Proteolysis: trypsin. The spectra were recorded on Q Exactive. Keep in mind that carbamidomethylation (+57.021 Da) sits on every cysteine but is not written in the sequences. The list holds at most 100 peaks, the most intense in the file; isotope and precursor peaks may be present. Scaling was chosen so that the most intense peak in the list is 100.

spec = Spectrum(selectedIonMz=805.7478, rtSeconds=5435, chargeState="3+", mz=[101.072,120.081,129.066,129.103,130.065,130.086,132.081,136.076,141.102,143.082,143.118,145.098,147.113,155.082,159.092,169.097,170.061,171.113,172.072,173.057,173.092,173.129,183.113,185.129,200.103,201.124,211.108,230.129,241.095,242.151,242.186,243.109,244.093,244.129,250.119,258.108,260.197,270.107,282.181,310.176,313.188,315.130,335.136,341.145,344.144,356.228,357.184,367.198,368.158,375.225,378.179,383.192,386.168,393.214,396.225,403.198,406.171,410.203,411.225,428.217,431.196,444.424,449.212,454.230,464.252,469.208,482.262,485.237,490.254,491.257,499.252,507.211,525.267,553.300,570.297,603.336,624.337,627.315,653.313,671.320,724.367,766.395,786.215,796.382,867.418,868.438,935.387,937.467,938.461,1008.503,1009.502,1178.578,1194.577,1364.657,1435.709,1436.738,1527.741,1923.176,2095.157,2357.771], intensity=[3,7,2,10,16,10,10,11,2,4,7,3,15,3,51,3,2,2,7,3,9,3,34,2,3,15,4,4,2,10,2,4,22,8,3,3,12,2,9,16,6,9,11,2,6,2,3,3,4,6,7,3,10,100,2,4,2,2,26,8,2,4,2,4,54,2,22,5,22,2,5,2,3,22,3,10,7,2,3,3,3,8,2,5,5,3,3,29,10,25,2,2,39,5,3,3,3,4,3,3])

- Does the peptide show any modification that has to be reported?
  Yes, the peptide bears cyclisation to pyroglutamate on the N-terminus.

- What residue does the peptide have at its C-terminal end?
  The residue is lysine (K).

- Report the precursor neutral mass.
  Multiplying (m/z − 1.00728) by 3 gives a neutral mass of 2414.222 Da.

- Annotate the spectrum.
  - y1 +K, 147.113
- y2 +I, 260.197
- y3 +D, 375.225
- y4 +D, 490.254
- y5 +I, 603.336
- y6 +Y, 766.395
- y8 +GN, 937.467
- y9 +A, 1008.503
- y10 +W, 1194.577
- y13 +AGI, 1435.709
- b2 +(-17.03)-QV, 211.108
- b3 +V, 310.176
- b4 +T, 411.225
- b5 +A, 482.262
- b6 +A, 553.300
- b7 +A, 624.337
- b9 +DG, 796.382
- b10 +A, 867.418
- y1-18, 129.103
- y1-17, 130.086
- y2-18, 242.186
- b4-18, 393.214
- b5-18, 464.252
- a2, 183.113
- a3, 282.181
- int. GA, 129.066
- int. AA, 143.082
- int. GI-28, 143.118
- int. TA-28, 145.098
- int. TA-18, 155.082
- int. GI, 171.113
- int. GN, 172.072
- int. DG, 173.057
- int. TA, 173.092
- int. VT-28, 173.129
- int. AL, 185.129
- int. VT, 201.124
- int. GAL, 242.151
- int. AGN, 243.109
- int. ADG, 244.093
- int. TAA, 244.129
- int. AAD, 258.108
- int. GALA, 313.188
- int. AADG, 315.130
- int. GNY, 335.136
- int. IDD, 344.144
- int. AGNY, 406.171
- int. YIDD, 507.211
- Imm-Q, 101.072
- Imm-Y, 136.076
- Imm-W, 159.092
- y4+i, 491.257
- y9+i, 1009.502

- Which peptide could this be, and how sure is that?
  (-17.03)-QVVTAAADGALAGIWAGNYIDDIK, 99%

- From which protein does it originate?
  Thioredoxin reductase (HMPREF9195_02121, A0AA87TE86, Treponema medium), residues 287 to 310.

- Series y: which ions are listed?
  y1, y2, y3, y4, y5, y6, y8, y9, y10 and y13.

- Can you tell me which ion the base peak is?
  That's b4-18 at m/z 393.214, in other words the first 4 residues (QVVT), charge 1+ after loss of water.